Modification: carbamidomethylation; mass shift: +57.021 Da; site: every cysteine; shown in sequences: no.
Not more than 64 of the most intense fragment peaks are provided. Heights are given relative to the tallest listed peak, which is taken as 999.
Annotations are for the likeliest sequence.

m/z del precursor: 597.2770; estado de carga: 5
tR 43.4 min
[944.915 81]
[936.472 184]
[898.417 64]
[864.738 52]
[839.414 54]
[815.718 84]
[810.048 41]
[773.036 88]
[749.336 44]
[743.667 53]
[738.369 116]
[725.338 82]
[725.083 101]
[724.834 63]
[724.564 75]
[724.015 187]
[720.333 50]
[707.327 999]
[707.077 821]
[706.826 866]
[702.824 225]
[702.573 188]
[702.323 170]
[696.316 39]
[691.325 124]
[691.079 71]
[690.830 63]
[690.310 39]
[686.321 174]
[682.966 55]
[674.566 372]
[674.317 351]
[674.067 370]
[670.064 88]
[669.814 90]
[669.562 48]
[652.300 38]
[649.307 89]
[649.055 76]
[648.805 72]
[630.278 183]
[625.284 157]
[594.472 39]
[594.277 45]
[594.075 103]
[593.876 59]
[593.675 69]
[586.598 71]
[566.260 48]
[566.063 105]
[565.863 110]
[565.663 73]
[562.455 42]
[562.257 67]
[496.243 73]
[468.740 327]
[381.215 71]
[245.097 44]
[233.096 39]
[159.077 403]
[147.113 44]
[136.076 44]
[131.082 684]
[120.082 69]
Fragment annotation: 120.082 is F immonium, 131.082 is a2, 136.076 is Y immonium, 147.113 is y1, 159.077 is b2, 381.215 is y3, 468.740 is y8^2, 496.243 is y4, 565.663 is y23^5, 565.863 is y23^5 M+1, 566.063 is y23^5 M+2, 566.260 is y23^5 M+3, 593.675 is precursor-18^5, 593.876 is precursor-17^5, 594.075 is precursor-17^5 M+1, 594.277 is precursor-17^5 M+2, 594.472 is precursor-17^5 M+3, 625.284 is y5, 652.300 is y11^2, 682.966 is b17^3, 686.321 is y17^3, 724.015 is y18^3, 738.369 is y6, 749.336 is b7-64, 773.036 is y19^3, 815.718 is y20^3, 839.414 is y7, 864.738 is y21^3, 898.417 is y22^3, 936.472 is y8
Interpretation: SAMTM(+15.99)QFISHRFPEDHDPTIEDAYK 65%; alternatively SAM(+15.99)TMQFISHRFPEDHDPTIEDAYK 30%
The fragments leave the site open.
Measured neutral mass: 2981.349 Da

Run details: The sample was obtained from Homo sapiens. Proteolysis: trypsin. Fragmentation = HCD.